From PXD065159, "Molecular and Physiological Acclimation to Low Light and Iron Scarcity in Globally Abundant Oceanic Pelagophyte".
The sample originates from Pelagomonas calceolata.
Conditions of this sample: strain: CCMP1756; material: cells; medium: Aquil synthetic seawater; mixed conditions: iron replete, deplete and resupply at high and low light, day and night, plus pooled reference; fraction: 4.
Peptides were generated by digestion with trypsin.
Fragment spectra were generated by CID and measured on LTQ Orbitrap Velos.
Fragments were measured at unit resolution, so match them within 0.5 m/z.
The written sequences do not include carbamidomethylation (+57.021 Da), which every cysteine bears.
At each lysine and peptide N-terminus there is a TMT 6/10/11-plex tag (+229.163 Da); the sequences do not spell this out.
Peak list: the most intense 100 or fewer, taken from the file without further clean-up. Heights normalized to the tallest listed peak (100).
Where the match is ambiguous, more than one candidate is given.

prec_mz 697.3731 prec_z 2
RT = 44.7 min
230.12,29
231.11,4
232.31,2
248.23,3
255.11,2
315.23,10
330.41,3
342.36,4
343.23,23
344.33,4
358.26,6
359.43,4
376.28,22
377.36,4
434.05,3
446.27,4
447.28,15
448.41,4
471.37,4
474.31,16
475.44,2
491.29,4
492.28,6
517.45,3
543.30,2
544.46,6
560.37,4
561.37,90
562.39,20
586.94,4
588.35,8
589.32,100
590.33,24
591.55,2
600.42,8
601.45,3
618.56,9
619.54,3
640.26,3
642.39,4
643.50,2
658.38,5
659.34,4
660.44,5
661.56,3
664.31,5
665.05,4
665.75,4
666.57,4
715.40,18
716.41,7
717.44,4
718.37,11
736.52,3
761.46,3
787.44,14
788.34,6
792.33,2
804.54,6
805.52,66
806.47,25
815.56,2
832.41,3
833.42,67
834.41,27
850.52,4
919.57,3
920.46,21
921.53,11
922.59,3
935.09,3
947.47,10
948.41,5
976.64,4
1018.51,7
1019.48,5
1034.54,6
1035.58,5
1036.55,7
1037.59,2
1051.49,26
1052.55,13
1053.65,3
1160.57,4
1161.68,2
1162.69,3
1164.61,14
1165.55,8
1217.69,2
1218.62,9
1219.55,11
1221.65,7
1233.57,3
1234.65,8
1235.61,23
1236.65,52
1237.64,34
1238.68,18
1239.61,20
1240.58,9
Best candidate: LMDEDNAK
Assignment confidence: 0.99
Other candidates: -
PTMs: only the fixed ones; Error: -0.6 ppm; Backbone bonds with an ion: 7 of 7; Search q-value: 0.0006; Protein: Large ribosomal subunit protein uL18 C-terminal eukaryotes domain-containing protein (PECAL_2P09390, A0A8J2SCH1); Residues: 220-227; Taxon: Pelagomonas calceolata; Measured neutral mass: 1392.732 Da; Order not shown by the fragments: none
Annotation:
| m/z | ion |
|---|---|
| 315.23 | a1 |
| 343.23 | b1 |
| 358.26 | y1-H2O |
| 376.28 | y1 |
| 377.36 | y1 isotope |
| 446.27 | a2 |
| 447.28 | y2 |
| 448.41 | y2 isotope |
| 474.31 | b2 |
| 475.44 | b2 isotope |
| 561.37 | y3 or a3 |
| 589.32 | b3 |
| 590.33 | b3 isotope |
| 658.38 | y4-H2O |
| 718.37 | b4 |
| 787.44 | y5-H2O |
| 805.52 | y5 |
| 806.47 | y5 isotope |
| 833.42 | b5 |
| 834.41 | b5 isotope |
| 920.46 | y6 |
| 921.53 | y6 isotope |
| 947.47 | b6 |
| 948.41 | b6 isotope |
| 1018.51 | b7 |
| 1019.48 | b7 isotope |
| 1034.54 | y7-NH3 |
| 1051.49 | y7 |
| 1052.55 | y7 isotope |